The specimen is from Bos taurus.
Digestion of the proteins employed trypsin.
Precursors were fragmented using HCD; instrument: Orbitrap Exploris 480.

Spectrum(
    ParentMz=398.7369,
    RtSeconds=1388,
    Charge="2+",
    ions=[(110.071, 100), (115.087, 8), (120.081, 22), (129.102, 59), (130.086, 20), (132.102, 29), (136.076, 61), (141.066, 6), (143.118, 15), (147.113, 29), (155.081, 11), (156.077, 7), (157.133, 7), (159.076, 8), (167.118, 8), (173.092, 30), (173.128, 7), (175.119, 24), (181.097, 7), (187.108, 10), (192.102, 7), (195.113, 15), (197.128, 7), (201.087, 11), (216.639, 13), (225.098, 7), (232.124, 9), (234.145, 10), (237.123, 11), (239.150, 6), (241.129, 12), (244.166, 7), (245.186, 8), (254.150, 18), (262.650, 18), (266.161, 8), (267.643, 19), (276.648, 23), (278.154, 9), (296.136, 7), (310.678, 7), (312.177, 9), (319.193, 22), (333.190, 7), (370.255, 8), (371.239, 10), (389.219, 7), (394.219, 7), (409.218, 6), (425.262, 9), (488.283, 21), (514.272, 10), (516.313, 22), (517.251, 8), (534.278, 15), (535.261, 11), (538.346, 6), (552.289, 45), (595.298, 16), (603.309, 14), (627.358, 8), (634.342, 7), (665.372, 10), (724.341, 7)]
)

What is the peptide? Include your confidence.
KQHSAIL
Conf.: probable, 85%

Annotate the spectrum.
y1 = 132.102; y2 = 245.186; b3 = 394.219; b4++ = 241.129; b5 = 552.289; b5++ = 276.648; b6 = 665.372; b6++ = 333.190; b2-H2O = 239.150; b4-H2O++ = 232.124; b5-H2O = 534.278; b5-NH3 = 535.261; b5-H2O++ = 267.643; HSA internal = 296.136; HSAI internal = 409.218; immonium H = 110.071

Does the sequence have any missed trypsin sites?
Cleavage was missed after K1, for a total of 1.

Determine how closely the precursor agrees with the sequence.
m/z (calc) = 398.7374; error = -1.3 ppm.